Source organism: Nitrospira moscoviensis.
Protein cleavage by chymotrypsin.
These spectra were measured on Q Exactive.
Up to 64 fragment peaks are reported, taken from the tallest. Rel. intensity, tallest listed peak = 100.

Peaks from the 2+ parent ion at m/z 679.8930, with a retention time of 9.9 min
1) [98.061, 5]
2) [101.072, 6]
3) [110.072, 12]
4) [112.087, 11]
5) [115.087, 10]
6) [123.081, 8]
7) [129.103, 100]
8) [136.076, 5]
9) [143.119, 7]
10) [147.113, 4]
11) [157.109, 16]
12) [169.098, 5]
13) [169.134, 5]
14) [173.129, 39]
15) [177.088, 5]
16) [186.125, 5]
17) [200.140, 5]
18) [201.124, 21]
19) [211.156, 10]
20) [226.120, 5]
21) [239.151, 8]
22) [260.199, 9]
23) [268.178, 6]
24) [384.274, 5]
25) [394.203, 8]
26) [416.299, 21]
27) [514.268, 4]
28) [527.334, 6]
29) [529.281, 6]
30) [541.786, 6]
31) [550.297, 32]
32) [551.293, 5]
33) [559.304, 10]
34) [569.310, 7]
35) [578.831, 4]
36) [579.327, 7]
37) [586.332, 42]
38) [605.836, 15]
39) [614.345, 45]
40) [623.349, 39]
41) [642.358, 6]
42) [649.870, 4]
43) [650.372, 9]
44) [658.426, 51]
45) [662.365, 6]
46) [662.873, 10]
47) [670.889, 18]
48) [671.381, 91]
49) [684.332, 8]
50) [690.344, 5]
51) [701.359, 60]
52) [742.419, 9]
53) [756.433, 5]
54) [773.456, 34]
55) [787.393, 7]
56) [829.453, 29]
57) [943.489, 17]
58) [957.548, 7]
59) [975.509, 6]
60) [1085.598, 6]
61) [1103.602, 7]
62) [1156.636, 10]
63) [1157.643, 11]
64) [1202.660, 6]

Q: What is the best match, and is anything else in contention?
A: RVKSDDLERKL
Estimated confidence: 0.99

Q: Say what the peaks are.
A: y2 +KL = 260.199; y3 +R = 416.299; y5 +LE = 658.426; y6 +D = 773.456; y8 +SD = 975.509; y9 +K = 1103.602; y10 +V = 1202.660; b3 +RVK = 384.274; b5 +SD = 586.332; b6 +D = 701.359; b8 +LE = 943.489; b9²⁺ +R = 550.297; b10²⁺ +K = 614.345; y4-H2O = 527.334; y6-NH3 = 756.433; y9-H2O = 1085.598; b2-NH3 = 239.151; b5-NH3 = 569.310; b6-NH3 = 684.332; b9-NH3²⁺ = 541.786; b10-NH3²⁺ = 605.836; precursor-H2O²⁺ = 670.889; precursor-NH3²⁺ = 671.381; imm R-NH3 = 112.087

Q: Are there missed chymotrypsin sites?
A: The sequence shows 1: after L7.

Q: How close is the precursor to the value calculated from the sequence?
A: Since the calculated m/z is 679.8912, the error works out to +2.7 ppm.

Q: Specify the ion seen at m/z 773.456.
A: Ion y6 is the peak at m/z 773.456: the last 6 residues (DLERKL), charge 1+.

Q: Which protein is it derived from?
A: OmpA-like domain-containing protein (NITMOv2_2507, A0A0K2GD97), residues 128 to 138.